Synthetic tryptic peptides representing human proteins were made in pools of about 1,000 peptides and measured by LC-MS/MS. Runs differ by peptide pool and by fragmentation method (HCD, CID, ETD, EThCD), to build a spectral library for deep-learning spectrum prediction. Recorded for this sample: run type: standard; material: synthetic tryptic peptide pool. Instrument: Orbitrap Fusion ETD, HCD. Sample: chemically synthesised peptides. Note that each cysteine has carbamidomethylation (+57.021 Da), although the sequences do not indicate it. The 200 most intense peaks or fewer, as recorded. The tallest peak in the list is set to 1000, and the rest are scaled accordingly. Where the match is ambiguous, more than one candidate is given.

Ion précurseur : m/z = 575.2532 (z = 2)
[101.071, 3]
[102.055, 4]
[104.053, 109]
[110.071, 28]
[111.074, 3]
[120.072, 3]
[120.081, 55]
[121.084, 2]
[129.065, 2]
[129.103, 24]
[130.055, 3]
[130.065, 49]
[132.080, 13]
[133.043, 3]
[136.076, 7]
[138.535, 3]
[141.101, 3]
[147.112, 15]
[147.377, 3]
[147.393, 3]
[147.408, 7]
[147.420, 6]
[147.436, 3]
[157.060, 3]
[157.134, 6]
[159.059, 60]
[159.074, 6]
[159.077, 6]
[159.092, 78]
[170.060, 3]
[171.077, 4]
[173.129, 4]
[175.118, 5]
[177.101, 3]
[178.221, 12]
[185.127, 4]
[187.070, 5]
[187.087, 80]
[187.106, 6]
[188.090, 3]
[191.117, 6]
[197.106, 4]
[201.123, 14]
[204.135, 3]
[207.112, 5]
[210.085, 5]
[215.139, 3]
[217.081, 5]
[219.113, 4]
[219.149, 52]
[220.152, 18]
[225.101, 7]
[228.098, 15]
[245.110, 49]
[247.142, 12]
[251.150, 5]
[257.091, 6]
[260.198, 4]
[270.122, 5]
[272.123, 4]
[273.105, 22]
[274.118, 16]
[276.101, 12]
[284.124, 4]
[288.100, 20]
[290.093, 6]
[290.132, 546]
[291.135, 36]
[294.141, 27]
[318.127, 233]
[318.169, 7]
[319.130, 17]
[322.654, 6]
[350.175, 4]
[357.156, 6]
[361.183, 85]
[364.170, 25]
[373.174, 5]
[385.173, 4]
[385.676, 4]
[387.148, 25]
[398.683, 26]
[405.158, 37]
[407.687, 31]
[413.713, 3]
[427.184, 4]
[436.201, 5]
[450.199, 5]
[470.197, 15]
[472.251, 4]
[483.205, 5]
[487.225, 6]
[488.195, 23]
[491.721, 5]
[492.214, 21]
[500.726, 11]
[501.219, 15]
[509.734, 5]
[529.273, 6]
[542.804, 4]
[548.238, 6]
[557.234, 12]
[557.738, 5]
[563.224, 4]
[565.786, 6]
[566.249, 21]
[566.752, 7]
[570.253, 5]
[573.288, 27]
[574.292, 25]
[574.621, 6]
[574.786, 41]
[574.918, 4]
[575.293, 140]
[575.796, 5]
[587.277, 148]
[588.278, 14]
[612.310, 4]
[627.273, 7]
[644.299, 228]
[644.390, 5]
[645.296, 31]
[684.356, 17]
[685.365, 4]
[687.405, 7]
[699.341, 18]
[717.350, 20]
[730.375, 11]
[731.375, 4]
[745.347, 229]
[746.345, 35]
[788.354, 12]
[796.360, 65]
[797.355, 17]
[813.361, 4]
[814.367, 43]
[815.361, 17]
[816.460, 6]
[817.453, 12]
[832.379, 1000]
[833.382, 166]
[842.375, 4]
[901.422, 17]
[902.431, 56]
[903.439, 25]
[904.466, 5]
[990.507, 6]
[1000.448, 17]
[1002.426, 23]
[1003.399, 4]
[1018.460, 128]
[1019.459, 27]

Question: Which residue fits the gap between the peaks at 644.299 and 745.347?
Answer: The distance between the peaks is 101.048, which fits the residue mass of threonine (T), 101.048.

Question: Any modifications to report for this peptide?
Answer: None to report.

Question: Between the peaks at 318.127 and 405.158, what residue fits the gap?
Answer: The spacing comes out at 87.031. That corresponds to serine (S), residue mass 87.032.

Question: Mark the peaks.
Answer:
imm(E) 102.055
imm(M) 104.053
internal TG 159.077
imm(W) 159.092
internal WS 274.118
internal GPE 284.124
a2 290.132
a2 isotope 291.135
y5 2+ 294.141
b2 318.127
b2 isotope 319.130
y6 2+ 322.654
y3 361.183
y7-H2O 2+ 364.170
y7 2+ 373.174
internal TGPE 385.173
b3-H2O 387.148
b3 405.158
y8-H2O 2+ 407.687
b4-H2O 488.195
y9-H2O 2+ 500.726
y9-NH3 2+ 501.219
y9 2+ 509.734
b5 563.224
precursor-H2O 2+ 566.249
precursor-H2O 2+ isotope 566.752
y5-NH3 570.253
y5 587.277
y5 isotope 588.278
y6-NH3 627.273
y6 644.299
y6 isotope 645.296
y7 745.347
y7 isotope 746.345
y8-H2O 814.367
y8-H2O isotope 815.361
y8 832.379
y8 isotope 833.382
y9-H2O 1000.448
y9 1018.460
y9 isotope 1019.459

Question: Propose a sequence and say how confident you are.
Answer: MWSTGPEARD
Assignment confidence: near certain, 99%
Also possible: none found

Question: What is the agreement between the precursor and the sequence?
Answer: Calculated m/z: 575.2533; error: -0.2 ppm.